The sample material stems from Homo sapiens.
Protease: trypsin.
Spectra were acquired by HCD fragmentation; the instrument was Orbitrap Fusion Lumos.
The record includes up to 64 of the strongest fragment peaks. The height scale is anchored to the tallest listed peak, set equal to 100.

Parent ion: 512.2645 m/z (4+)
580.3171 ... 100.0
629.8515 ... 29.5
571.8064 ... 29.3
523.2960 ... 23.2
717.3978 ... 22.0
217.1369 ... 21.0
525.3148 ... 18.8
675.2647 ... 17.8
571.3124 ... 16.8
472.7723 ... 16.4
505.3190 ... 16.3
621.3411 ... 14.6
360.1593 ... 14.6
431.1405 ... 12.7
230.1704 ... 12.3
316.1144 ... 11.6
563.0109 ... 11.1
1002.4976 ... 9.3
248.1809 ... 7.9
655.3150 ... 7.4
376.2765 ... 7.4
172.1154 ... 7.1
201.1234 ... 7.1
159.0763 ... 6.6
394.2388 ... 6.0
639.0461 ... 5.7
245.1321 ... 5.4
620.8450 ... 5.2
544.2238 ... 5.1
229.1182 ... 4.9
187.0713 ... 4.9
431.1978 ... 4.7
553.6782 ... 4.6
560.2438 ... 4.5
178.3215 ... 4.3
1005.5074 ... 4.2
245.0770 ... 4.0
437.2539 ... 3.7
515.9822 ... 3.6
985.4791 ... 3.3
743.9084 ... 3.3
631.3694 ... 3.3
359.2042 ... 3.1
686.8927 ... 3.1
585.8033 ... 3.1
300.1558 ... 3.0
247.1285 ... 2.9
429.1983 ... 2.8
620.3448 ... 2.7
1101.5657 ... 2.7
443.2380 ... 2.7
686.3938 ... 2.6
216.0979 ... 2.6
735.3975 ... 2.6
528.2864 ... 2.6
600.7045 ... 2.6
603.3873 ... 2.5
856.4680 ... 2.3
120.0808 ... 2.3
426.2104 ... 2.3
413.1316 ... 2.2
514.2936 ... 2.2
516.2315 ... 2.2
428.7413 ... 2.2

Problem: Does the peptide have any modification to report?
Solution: Yes; a TMT 6/10/11-plex tag on K16.

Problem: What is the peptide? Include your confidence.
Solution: MLDAEDIVNTARPDEK[+229.1629] (0.99)

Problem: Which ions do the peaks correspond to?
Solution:
| m/z | ion |
|---|---|
| 580.3171 | y8^2+ |
| 629.8515 | y9^2+ |
| 571.8064 | y8-17^2+ |
| 523.2960 | y7^2+ |
| 717.3978 | y4 |
| 217.1369 | a2 |
| 675.2647 | b6 |
| 571.3124 | y8-18^2+ |
| 472.7723 | y6^2+ |
| 505.3190 | y2 |
| 621.3411 | y9-17^2+ |
| 360.1593 | b3 |
| 431.1405 | internal DAED |
| 230.1704 | intact tag |
| 316.1144 | internal DAE |
| 376.2765 | y1 |
| 201.1234 | internal LD-28 |
| 159.0763 | internal DA-28 |
| 245.1321 | b2 |
| 620.8450 | y9-18^2+ |
| 229.1182 | internal LD |
| 187.0713 | internal DA |
| 431.1978 | b4 |
| 560.2438 | b5 |
| 245.0770 | internal ED |
| 437.2539 | y5^2+ |
| 743.9084 | y11^2+ |
| 359.2042 | y4^2+ |
| 686.8927 | y10^2+ M+1 |
| 300.1558 | internal LDA |
| 429.1983 | internal LDAE |
| 620.3448 | y3 |
| 443.2380 | internal NTAR |
| 686.3938 | y10^2+ |
| 216.0979 | internal NT |
| 735.3975 | y11-17^2+ |
| 856.4680 | y5-17 |
| 514.2936 | y7-18^2+ |
| 428.7413 | y5-17^2+ |

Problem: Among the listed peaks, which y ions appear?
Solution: y1, y2, y3, y4, y5, y6, y7, y8, y9, y10 and y11.

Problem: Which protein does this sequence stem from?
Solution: Alpha-actinin-4 (ACTN4, O43707), residues 240 to 255.

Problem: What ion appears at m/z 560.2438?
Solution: m/z 560.2438 represents b5, namely the first 5 residues (MLDAE), charge 1+.

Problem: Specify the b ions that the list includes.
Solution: b2, b3, b4, b5 and b6.